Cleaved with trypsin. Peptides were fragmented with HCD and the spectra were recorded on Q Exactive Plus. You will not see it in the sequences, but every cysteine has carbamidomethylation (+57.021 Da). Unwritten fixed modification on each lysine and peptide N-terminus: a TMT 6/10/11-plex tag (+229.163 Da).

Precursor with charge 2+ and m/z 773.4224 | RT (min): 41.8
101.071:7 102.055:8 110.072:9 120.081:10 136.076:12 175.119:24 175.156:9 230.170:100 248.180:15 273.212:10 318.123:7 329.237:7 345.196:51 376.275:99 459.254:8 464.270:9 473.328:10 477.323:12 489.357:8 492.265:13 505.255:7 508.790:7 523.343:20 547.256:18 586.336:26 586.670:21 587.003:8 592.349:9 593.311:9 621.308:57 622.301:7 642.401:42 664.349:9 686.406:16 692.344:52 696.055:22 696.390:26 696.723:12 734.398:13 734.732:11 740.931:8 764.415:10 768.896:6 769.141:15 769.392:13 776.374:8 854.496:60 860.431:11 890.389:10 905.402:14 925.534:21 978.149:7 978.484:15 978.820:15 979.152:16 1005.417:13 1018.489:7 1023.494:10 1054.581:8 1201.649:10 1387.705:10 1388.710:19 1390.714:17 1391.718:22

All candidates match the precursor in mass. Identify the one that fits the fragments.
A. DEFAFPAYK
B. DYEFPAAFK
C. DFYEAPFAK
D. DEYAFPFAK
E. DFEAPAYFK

Select E (DFEAPAYFK).

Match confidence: very high
Assigned peaks:
102.055: E immonium
120.081: F immonium
136.076: Y immonium
230.170: intact tag
345.196: b1
376.275: y1
464.270: a2
492.265: b2
523.343: y2
593.311: a3
621.308: b3
664.349: a4
686.406: y3
692.344: b4
764.415: precursor-H2O++
854.496: y5
860.431: b6
925.534: y6
1023.494: b7
1054.581: y7
1201.649: y8